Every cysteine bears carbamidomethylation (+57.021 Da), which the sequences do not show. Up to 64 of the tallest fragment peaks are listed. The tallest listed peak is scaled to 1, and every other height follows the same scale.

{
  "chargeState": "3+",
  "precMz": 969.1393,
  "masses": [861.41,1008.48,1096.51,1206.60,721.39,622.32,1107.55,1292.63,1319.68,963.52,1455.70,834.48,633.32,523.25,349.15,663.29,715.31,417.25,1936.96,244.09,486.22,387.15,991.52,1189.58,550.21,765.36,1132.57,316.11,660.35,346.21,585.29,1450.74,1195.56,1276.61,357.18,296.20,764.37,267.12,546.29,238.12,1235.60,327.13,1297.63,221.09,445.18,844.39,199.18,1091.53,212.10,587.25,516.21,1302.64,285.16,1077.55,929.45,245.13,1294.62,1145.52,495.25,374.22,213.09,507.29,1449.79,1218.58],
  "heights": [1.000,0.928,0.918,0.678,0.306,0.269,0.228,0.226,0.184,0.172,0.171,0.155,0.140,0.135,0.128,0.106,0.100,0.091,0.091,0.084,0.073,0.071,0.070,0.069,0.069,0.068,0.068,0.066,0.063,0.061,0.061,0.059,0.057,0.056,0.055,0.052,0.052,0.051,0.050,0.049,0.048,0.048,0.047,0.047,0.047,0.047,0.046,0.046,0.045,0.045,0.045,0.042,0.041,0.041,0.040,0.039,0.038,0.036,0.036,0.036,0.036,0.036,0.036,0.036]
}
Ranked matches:
1. DPNPVVVLENELMYGQVFPMSEAAQK | 98%
Modified residues: none
Formula: C129H201N31O41S2
Calculated monoisotopic mass: 2904.4038 Da
Mass error: -2.6 ppm
Matched intensity: 70%
Source protein: Pyruvate dehydrogenase E1 component subunit beta (SMACR_01215, A0A8S8ZN94)
Location: 212-237
Organism: Sordaria macrospora
Peak labels:
212.10 int PN
213.09 b2
221.09 int YG
244.09 int EN
245.13 int LM
285.16 int GQV
296.20 int PVV
327.13 b3
346.21 y3
349.15 int YGQ
357.18 int LEN
417.25 y4
445.18 int PMSE
486.22 int LENE
495.25 a5
507.29 int PNPVV
516.21 int PMSEA
523.25 b5
546.29 y5
587.25 int PMSEAA
622.32 b6
633.32 y6
721.39 b7
764.37 y7
834.48 b8
844.39 y8-NH3
861.41 y8
963.52 b9
1008.48 y9
1107.55 y10
1189.58 b11-NH3
1206.60 b11
1218.58 y11-NH3
1292.63 y12
1319.68 b12
1455.70 y13

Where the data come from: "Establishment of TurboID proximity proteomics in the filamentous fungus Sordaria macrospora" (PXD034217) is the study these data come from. In terms of species, the sample is from Sordaria macrospora. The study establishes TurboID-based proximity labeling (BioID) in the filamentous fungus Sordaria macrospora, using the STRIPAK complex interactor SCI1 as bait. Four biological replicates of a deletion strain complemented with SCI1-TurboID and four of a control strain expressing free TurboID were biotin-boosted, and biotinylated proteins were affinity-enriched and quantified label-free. Recorded for this sample: material: mycelium; medium: Sordaria Westergaard's medium with 50 nM biotin and 40 mg/L arginine; time: 4 days growth; treatment: biotin boost 10 µM, 30 min; extract: biotin affinity purification (Strep-Tactin). Enzyme used for proteolysis: trypsin. The spectra were recorded on Q Exactive HF. Multiply charged fragments may be listed at their singly charged m/z, since the data were charge-deconvoluted.